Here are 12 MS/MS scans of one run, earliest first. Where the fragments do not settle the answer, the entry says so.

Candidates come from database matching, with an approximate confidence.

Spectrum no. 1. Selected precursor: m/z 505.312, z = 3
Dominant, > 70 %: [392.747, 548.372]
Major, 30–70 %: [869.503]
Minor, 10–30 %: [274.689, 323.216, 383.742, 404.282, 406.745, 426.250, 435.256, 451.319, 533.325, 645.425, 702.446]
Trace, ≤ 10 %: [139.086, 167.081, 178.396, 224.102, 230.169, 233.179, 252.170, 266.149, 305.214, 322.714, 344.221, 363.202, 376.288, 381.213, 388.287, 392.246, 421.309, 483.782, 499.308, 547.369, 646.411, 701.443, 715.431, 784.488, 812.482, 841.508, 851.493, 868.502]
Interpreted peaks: internal S[Dehydrated]P-CO at 139.086; internal S[Dehydrated]P at 167.081; internal S[Dehydrated]PG at 224.102; y_2++ at 274.689; intact tag at 305.214; y_3++ at 323.216; y_6-NH3++ at 426.250; y_1 at 451.319; precursor-H2O+++ at 499.308; y_2 at 548.372; y_3 at 645.425; b_3 at 646.411; y_4 at 702.446; b_4 at 715.431; a_5 at 784.488; b_5 at 812.482; a_6 at 841.508; b_6-H2O at 851.493; b_6 at 869.503
Peptide call: [TMTpro]-LLDS[Dehydrated]PGPPK[TMTpro] (strong)
Modifications: a TMTpro tag on the N-terminus, dehydration on S4 and a TMTpro tag on K9
Calculated monoisotopic mass: 1512.9161 Da
From protein: Transcription elongation factor A protein 3 (TCEA3, O75764)
Protein positions: 78-86
Organism: Homo sapiens

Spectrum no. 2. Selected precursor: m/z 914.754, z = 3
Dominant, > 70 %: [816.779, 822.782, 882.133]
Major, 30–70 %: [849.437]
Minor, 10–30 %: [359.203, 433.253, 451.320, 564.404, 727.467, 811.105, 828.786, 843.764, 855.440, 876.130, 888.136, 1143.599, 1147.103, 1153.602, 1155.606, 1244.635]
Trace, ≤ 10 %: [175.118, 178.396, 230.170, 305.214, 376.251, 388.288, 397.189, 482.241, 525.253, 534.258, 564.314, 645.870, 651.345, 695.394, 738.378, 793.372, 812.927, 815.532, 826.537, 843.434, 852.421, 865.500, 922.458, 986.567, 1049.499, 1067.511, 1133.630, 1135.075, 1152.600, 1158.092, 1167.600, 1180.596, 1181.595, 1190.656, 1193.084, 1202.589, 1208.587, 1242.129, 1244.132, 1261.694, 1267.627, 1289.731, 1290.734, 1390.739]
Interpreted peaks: intact tag at 305.214; y_1 at 451.320; y_2 at 564.404; y_3 at 727.467; y_11++ at 812.927; y_4 at 826.537; y_5 at 986.567; y_6 at 1133.630; y_7 at 1190.656; y_8 at 1261.694; y_9 at 1390.739
Peptide call: [TMTpro]-S[Phospho]RS[Phospho]RS[Phospho]PHEAGFC[Carbamidomethyl]VYLK[TMTpro] (strong)
Modifications: a TMTpro tag on the N-terminus, phosphorylation on S1, phosphorylation on S3, phosphorylation on S5, carbamidomethylation on C12 and a TMTpro tag on K16
Calculated monoisotopic mass: 2741.2448 Da
From protein: RNA-binding protein 12 (RBM12, Q9NTZ6)
Protein positions: 420-435
Organism: Homo sapiens

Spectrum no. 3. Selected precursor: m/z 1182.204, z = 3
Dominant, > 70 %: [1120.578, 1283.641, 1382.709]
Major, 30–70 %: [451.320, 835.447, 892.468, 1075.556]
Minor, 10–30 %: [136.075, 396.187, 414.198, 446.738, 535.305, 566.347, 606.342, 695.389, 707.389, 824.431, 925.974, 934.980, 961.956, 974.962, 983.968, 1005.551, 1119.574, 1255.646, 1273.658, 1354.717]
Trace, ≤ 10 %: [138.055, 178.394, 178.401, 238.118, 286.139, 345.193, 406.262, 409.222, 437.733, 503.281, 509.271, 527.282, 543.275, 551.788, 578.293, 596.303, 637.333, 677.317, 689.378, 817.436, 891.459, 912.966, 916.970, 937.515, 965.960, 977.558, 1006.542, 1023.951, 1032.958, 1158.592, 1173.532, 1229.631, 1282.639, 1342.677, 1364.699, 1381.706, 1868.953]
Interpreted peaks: immonium Y at 136.075; internal GLD at 286.139; b_1 at 406.262; internal QGLD at 414.198; y_1 at 451.320; internal PSAGTI at 527.282; b_2 at 535.305; y_2 at 566.347; b_3 at 606.342; b_4-H2O at 689.378; y_3 at 695.389; b_4 at 707.389; b_5-H2O at 817.436; y_4 at 824.431; b_5 at 835.447; b_6 at 892.468; y_5 at 937.515; a_7 at 977.558; b_7 at 1005.551; y_6-H3PO4 at 1006.542; y_16-H3PO4++ at 1032.958; b_8 at 1120.578; y_7-H3PO4 at 1173.532; a_9 at 1255.646; b_9 at 1283.641; a_10 at 1354.717; b_10-H2O at 1364.699; b_10 at 1382.709
Peptide call: [TMTpro]-TEATQGLDYVPSAGTIS[Phospho]PTS[Phospho]S[Phospho]LEEDK[TMTpro] (weak); [TMTpro]-TEATQGLDYVPS[Phospho]AGTISPTS[Phospho]S[Phospho]LEEDK[TMTpro] (very weak); [TMTpro]-TEATQGLDYVPSAGTISPT[Phospho]S[Phospho]S[Phospho]LEEDK[TMTpro] (very weak); [TMTpro]-TEATQGLDYVPSAGT[Phospho]ISPTS[Phospho]S[Phospho]LEEDK[TMTpro] (very weak)
The peaks do not settle the modification site.
From protein: Microtubule-associated protein 1A (MAP1A, P78559)
Protein positions: 880-905
Organism: Homo sapiens

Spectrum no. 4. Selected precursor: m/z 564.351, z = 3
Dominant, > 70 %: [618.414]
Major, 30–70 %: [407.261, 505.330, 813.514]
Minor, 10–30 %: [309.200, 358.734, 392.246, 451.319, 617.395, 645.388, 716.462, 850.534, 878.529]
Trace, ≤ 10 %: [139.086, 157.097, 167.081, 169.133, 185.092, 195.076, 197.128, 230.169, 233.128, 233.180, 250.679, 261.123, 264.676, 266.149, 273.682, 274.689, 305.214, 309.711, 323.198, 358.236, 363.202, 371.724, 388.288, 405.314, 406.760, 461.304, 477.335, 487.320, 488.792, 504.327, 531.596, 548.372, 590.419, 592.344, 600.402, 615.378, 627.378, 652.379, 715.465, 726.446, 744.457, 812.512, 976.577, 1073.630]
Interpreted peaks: internal S[Dehydrated]P-CO at 139.086; internal S[Dehydrated]P at 167.081; internal PV-CO at 169.133; internal PV at 197.128; internal PY-CO at 233.128; internal PY at 261.123; internal PVS[Dehydrated] at 266.149; y_2++ at 274.689; intact tag at 305.214; y_3++ at 309.200; y_4++ at 358.734; internal PVS[Dehydrated]P at 363.202; b_1 at 392.246; y_5++ at 407.261; y_1 at 451.319; a_2 at 477.335; b_2-H2O at 487.320; y_6++ at 488.792; b_2 at 505.330; y_2 at 548.372; a_3 at 590.419; b_3-H2O at 600.402; y_3 at 617.395; b_3 at 618.414; b_4 at 715.465; y_4 at 716.462; y_5 at 813.514; a_5 at 850.534; b_5 at 878.529; y_6 at 976.577; y_7 at 1073.630
Peptide call: [TMTpro]-SILPYPVS[Dehydrated]PK[TMTpro] (strong)
Modifications: a TMTpro tag on the N-terminus, dehydration on S8 and a TMTpro tag on K10
Calculated monoisotopic mass: 1690.0315 Da
From protein: MAX gene-associated protein (MGA, Q8IWI9)
Protein positions: 917-926
Organism: Homo sapiens

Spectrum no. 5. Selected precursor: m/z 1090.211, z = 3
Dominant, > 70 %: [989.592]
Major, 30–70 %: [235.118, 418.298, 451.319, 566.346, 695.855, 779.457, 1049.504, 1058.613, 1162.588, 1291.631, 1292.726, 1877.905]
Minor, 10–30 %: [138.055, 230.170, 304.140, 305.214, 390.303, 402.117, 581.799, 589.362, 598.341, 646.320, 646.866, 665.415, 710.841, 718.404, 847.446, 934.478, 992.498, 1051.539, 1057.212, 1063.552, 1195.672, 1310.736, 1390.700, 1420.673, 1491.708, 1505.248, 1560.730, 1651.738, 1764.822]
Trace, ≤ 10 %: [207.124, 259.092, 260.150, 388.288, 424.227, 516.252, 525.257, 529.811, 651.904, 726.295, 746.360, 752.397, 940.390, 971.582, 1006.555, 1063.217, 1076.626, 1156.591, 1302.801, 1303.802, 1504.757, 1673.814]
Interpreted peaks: internal PH-CO at 207.124; internal PH at 235.118; internal EE at 259.092; intact tag at 305.214; a_1 at 390.303; internal PHS[Phospho] at 402.117; b_1 at 418.298; y_1 at 451.319; y_7-H3PO4++ at 529.811; y_2 at 566.346; b_3 at 589.362; y_8-H3PO4++ at 598.341; y_9-H3PO4++ at 646.866; y_3 at 665.415; y_9++ at 695.855; b_4 at 718.404; internal PHS[Phospho]PIN at 726.295; y_10++ at 752.397; y_4 at 779.457; b_5 at 847.446; b_6 at 934.478; y_6-H2O at 971.582; y_6 at 989.592; b_7 at 1049.504; precursor-H3PO4+++ at 1057.212; y_7-H3PO4 at 1058.613; y_7 at 1156.591; b_8 at 1162.588; y_8-H3PO4 at 1195.672; b_9 at 1291.631; y_9-H3PO4 at 1292.726; y_9 at 1390.700; b_10 at 1420.673; b_11 at 1491.708; b_12 at 1651.738; b_13 at 1764.822; b_14 at 1877.905
Peptide call: [TMTpro]-IGNEESDLEEAC[Carbamidomethyl]ILPHS[Phospho]PINVDK[TMTpro] at M+1 (very strong)
Modifications: a TMTpro tag on the N-terminus, carbamidomethylation on C12, phosphorylation on S17 and a TMTpro tag on K23
Calculated monoisotopic mass: 3266.6027 Da

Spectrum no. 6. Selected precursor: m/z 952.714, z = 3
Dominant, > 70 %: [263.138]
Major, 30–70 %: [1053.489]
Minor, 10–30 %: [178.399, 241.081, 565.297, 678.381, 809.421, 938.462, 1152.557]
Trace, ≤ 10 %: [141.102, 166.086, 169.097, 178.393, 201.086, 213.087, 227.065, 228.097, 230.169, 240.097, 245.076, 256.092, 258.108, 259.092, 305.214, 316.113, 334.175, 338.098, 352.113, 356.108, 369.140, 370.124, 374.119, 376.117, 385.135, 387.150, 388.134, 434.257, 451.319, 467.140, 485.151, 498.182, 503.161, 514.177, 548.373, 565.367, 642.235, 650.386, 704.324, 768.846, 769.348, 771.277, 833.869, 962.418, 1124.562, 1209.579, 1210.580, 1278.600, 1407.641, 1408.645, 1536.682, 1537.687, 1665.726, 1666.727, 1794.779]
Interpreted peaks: internal AP-CO at 141.102; y_1 at 166.086; internal AP at 169.097; internal EA at 201.086; internal ED-H2O at 227.065; internal EQ-H2O at 240.097; internal EE-H2O at 241.081; internal ED at 245.076; internal EQ at 258.108; internal EE at 259.092; y_2 at 263.138; intact tag at 305.214; internal DEA at 316.113; y_3 at 334.175; internal EED-H2O at 356.108; internal EEQ-H2O at 369.140; internal EEE-H2O at 370.124; internal EED at 374.119; internal MED at 376.117; internal EEQ at 387.150; internal EEE at 388.134; b_1 at 434.257; internal EEED at 503.161; b_2 at 565.297; a_3 at 650.386; b_3 at 678.381; b_4 at 809.421; b_5 at 938.462; b_6 at 1053.489; a_7 at 1124.562; b_7 at 1152.557; b_8 at 1209.579; b_8 isotope at 1210.580; b_9-H3PO4 at 1278.600; b_10-H3PO4 at 1407.641; b_10-H3PO4 isotope at 1408.645; b_11-H3PO4 at 1536.682; b_11-H3PO4 isotope at 1537.687; b_12-H3PO4 at 1665.726; b_12-H3PO4 isotope at 1666.727
Peptide call: [TMTpro]-EMLMEDVGS[Phospho]EEEQEEEDEAPF (very strong)
Modifications: a TMTpro tag on the N-terminus and phosphorylation on S9
Calculated monoisotopic mass: 2855.1251 Da
From protein: Nuclear ubiquitous casein and cyclin-dependent kinase substrate 1 (NUCKS1, Q9H1E3)
Protein positions: 105-125
Organism: Homo sapiens
Cleavage: one end was not made by the enzyme

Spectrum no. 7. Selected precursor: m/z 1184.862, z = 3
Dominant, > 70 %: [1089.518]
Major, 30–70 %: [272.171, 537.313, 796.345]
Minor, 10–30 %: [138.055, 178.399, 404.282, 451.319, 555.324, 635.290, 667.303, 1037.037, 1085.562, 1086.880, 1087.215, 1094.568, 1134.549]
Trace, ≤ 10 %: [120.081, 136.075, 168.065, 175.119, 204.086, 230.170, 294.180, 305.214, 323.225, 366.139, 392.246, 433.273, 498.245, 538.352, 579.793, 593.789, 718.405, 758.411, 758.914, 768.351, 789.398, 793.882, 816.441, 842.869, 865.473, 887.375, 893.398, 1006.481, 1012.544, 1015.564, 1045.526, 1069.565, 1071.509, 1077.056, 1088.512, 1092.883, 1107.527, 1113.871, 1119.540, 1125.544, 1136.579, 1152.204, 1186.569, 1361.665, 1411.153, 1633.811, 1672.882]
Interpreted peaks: y_1 at 175.119; y_2 at 272.171; intact tag at 305.214; b_1 at 392.246; y_5-H3PO4 at 537.313; y_5 at 635.290; b_3 at 667.303; a_4 at 768.351; y_7-H3PO4 at 789.398; b_4 at 796.345; b_12-H3PO4++ at 842.869; y_7 at 887.375; b_5 at 893.398; b_6 at 1006.481; y_9-H3PO4 at 1015.564; b_7-H3PO4 at 1089.518; y_20-H3PO4++ at 1134.549; precursor-H3PO4+++ at 1152.204; b_8-H3PO4 at 1186.569; y_15-H3PO4 at 1672.882
Peptide call: [TMTpro]-SC[Carbamidomethyl]DEPLT[Phospho]PPPHS[Phospho]PTSMLQLIHDPVS[Phospho]PR (very strong)
Modifications: a TMTpro tag on the N-terminus, carbamidomethylation on C2, phosphorylation on T7, phosphorylation on S12 and phosphorylation on S25
Calculated monoisotopic mass: 3551.5593 Da
From protein: Lysine-specific demethylase 2A (KDM2A, Q9Y2K7)
Protein positions: 707-733
Organism: Homo sapiens

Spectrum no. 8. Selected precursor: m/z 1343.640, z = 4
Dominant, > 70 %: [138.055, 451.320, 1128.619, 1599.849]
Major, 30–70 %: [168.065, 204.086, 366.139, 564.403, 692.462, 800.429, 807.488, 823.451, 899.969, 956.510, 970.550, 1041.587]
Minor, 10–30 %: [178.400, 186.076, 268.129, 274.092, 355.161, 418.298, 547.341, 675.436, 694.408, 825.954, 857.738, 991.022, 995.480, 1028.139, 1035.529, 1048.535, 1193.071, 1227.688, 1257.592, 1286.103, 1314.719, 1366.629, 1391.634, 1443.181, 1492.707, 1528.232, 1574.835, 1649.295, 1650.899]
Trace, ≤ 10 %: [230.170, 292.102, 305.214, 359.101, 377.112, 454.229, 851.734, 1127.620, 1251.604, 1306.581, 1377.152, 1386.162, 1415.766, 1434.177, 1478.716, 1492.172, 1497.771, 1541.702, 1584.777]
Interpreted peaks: intact tag at 305.214; internal EC[Carbamidomethyl]S-H2O at 359.101; internal EC[Carbamidomethyl]S at 377.112; b_1 at 418.298; y_1 at 451.320; b_2 at 547.341; y_2 at 564.403; y_3-NH3 at 675.436; y_3 at 692.462; b_3 at 694.408; y_12++ at 800.429; y_4 at 807.488; b_4 at 823.451; b_10++ at 899.969; b_11++ at 956.510; y_5 at 970.550; b_12-H3PO4++ at 991.022; b_6 at 1035.529; y_6 at 1041.587; b_13-H3PO4++ at 1048.535; y_7 at 1128.619; b_15-H3PO4++ at 1193.071; y_8 at 1227.688; b_8 at 1251.604; b_16-H3PO4++ at 1257.592; b_17-H3PO4++ at 1286.103; b_16++ at 1306.581; y_9 at 1314.719; b_9 at 1366.629; b_19-H3PO4++ at 1386.162; b_18++ at 1391.634; y_10 at 1415.766; b_20-H3PO4++ at 1443.181; b_20++ at 1492.172; b_21-H3PO4++ at 1492.707; b_22-H3PO4++ at 1528.232; b_21++ at 1541.702; b_23-H3PO4++ at 1584.777; y_12 at 1599.849; b_24-H3PO4++ at 1649.295
Peptide call: [TMTpro]-LEFEPDSEDK[TMTpro]IS[Phospho]DC[Carbamidomethyl]EEGLSNVALEC[Carbamidomethyl]SEPSTSVSAYDQLK[TMTpro] at M+1 (very strong)
Modifications: a TMTpro tag on the N-terminus, a TMTpro tag on K10, phosphorylation on S12, carbamidomethylation on C14, carbamidomethylation on C25 and a TMTpro tag on K39
Calculated monoisotopic mass: 5369.5190 Da
From protein: Zinc finger protein 608 (ZNF608, Q9ULD9)
Protein positions: 585-623
Organism: Homo sapiens

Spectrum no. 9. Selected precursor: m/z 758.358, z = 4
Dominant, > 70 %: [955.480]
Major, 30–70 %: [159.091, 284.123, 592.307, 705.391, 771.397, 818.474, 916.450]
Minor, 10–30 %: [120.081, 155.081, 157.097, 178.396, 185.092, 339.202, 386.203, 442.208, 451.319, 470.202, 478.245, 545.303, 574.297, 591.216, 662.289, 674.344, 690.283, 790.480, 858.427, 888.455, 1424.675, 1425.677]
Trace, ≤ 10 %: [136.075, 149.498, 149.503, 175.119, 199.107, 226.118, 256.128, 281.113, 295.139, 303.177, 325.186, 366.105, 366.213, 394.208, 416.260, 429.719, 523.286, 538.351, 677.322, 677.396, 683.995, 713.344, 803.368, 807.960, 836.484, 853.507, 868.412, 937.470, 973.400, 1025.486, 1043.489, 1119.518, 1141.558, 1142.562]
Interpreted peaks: internal PG at 155.081; internal PS-CO at 157.097; immonium W at 159.091; y_1 at 175.119; internal PS at 185.092; internal PT at 199.107; internal PQ at 226.118; internal PGE at 284.123; y_3 at 303.177; internal PQV at 325.186; internal PTS[Phospho] at 366.105; y_7++ at 386.203; y_4 at 416.260; y_8++ at 429.719; internal PGEW at 470.202; y_9++ at 478.245; b_2 at 523.286; y_5 at 545.303; internal PTS[Phospho]PQ at 591.216; b_3-H3PO4 at 592.307; a_3 at 662.289; y_6 at 674.344; b_3 at 690.283; b_4-H3PO4 at 705.391; y_7 at 771.397; b_4 at 803.368; b_5-H3PO4 at 818.474; y_8 at 858.427; a_5 at 888.455; b_5 at 916.450; y_9-H2O at 937.470; y_9 at 955.480; y_10 at 1141.558; y_10 isotope at 1142.562; y_13 at 1424.675; y_13 isotope at 1425.677
Peptide call: [TMTpro]-SMS[Phospho]LIPTS[Phospho]PQVPGEWPSPEELGAR at M+1 (strong); [TMTpro]-SMS[Phospho]LIPT[Phospho]SPQVPGEWPSPEELGAR at M+1 (very weak)
The peaks do not settle the modification site.
Modifications: a TMTpro tag on the N-terminus, phosphorylation on S3 and phosphorylation on S8
Calculated monoisotopic mass: 3028.3979 Da
From protein: Protein Smaug homolog 2 (SAMD4B, Q5PRF9)
Protein positions: 236-259
Organism: Homo sapiens

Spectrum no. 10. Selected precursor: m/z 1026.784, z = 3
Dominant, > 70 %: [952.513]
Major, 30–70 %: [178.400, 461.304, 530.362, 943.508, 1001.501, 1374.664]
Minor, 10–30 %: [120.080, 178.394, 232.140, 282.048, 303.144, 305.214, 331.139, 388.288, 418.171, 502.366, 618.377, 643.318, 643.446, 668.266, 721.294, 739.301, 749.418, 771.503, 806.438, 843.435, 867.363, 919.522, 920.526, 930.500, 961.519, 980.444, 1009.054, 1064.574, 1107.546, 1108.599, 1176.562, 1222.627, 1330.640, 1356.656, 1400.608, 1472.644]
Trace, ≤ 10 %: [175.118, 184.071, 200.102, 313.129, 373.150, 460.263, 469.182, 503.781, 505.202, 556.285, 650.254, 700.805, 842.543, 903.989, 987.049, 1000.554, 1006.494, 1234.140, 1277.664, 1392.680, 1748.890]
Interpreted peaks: immonium F at 120.080; y_1 at 175.118; y_2 at 232.140; intact tag at 305.214; b_3 at 618.377; b_4 at 749.418; b_5 at 806.438; b_6 at 919.522; b_6 isotope at 920.526; b_9 at 1222.627
Peptide call: [TMTpro]-AELMGISTDIFPVDNS[Phospho]DTS[Phospho]SSVDGR at M+1 (very weak); [TMTpro]-AELMGISTDIFPVDNSDTS[Phospho]S[Phospho]SVDGR at M+1 (very weak); [TMTpro]-AELMGISTDIFPVDNSDT[Phospho]S[Phospho]SSVDGR at M+1 (very weak); [TMTpro]-AELMGISTDIFPVDNSDTS[Phospho]SS[Phospho]VDGR at M+1 (very weak)
The peaks do not settle the modification site.

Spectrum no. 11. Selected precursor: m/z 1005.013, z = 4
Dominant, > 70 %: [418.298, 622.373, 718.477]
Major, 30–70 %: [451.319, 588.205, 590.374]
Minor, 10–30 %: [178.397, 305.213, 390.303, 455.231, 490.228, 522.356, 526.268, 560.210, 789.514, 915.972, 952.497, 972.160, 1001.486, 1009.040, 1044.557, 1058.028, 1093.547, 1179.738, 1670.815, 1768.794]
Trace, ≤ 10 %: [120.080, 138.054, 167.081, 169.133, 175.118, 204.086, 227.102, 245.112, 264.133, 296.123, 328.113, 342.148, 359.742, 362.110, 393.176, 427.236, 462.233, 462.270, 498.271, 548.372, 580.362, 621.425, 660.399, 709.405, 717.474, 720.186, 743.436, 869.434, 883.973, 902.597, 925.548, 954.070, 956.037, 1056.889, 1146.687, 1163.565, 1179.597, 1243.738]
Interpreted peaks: internal PE at 227.102; intact tag at 305.213; internal PPM[Oxidation] at 342.148; y_4++ at 359.742; internal PPS[Phospho] at 362.110; a_1 at 390.303; b_1 at 418.298; y_1 at 451.319; internal PPM[Oxidation]L at 455.231; y_2 at 522.356; internal PPM[Oxidation]LA at 526.268; internal PPS[Phospho]PE at 588.205; y_9-CH4SO++ at 590.374; y_3 at 621.425; y_9++ at 622.373; y_4 at 718.477; b_4 at 743.436; y_5 at 789.514; y_14-CH4SO++ at 883.973; y_6 at 902.597; y_14++ at 915.972; b_6-H3PO4 at 925.548; b_15-H3PO4++ at 952.497; b_15++ at 1001.486; b_16-H3PO4++ at 1009.040; b_17-H3PO4++ at 1044.557; b_16++ at 1058.028; b_17++ at 1093.547; y_8 at 1146.687; y_9-CH4SO at 1179.738; y_9 at 1243.738
Peptide call: [TMTpro]-IPPMLS[Phospho]PVHVQDSTDLAPPS[Phospho]PEPPM[Oxidation]LAPVAK[TMTpro] at M+1 (strong)
Modifications: a TMTpro tag on the N-terminus, phosphorylation on S6, phosphorylation on S20, oxidation on M25 and a TMTpro tag on K31
Calculated monoisotopic mass: 4015.0138 Da
From protein: Transcription initiation factor TFIID subunit 3 (TAF3, Q5VWG9)
Protein positions: 224-254
Organism: Homo sapiens

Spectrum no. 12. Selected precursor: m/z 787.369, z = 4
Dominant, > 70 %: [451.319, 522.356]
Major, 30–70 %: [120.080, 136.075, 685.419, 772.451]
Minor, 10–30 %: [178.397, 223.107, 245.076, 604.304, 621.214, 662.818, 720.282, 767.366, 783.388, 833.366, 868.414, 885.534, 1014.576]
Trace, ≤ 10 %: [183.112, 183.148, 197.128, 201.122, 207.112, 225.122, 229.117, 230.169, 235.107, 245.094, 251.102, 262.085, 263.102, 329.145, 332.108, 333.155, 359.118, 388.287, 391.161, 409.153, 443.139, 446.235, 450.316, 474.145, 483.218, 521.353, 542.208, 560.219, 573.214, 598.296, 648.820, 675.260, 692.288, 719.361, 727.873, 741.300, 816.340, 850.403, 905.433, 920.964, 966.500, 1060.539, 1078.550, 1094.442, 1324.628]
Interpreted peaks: immonium F at 120.080; immonium Y at 136.075; internal LS-H2O at 183.112; internal LS at 201.122; internal SY-CO at 223.107; internal EV at 229.117; a_2 at 235.107; internal DE at 245.076; b_2-H2O at 245.094; internal SY at 251.102; internal TC[Carbamidomethyl] at 262.085; b_2 at 263.102; internal NDV at 329.145; internal ESD at 332.108; internal FAN at 333.155; internal DEN at 359.118; internal NFE at 391.161; internal TC[Carbamidomethyl]F at 409.153; y_1 at 451.319; internal DEND at 474.145; y_2 at 522.356; b_5 at 621.214; y_3 at 685.419; a_6 at 692.288; b_6 at 720.282; y_4 at 772.451; b_7-NH3 at 816.340; b_7 at 833.366; y_5 at 885.534; y_6 at 1014.576; b_9 at 1094.442
Peptide call: FDENDVITC[Carbamidomethyl]FANFESDEVELSYAK[TMTpro] (strong)
Modifications: carbamidomethylation on C9 and a TMTpro tag on K24
Calculated monoisotopic mass: 3145.4399 Da
From protein: Heterogeneous nuclear ribonucleoprotein U (HNRNPU, Q00839)
Protein positions: 400-423
Organism: Homo sapiens

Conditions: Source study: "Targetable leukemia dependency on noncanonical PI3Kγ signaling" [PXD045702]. This sample is of Homo sapiens origin. The study examines the dependency of acute leukemia cells on noncanonical PI3Kγ signaling, including PAK1 as a substrate, and the effects of the PI3Kγ inhibitor eganelisib. These runs are two injections of one TMTpro-18plex multiplexed phosphopeptide-enriched sample, so the conditions are mixed within each run. Sample details: extract: phosphopeptide enrichment (Fe-NTA). The proteins were cleaved with trypsin. The mass spectrometer used was Orbitrap Fusion Lumos, with HCD as the fragmentation method.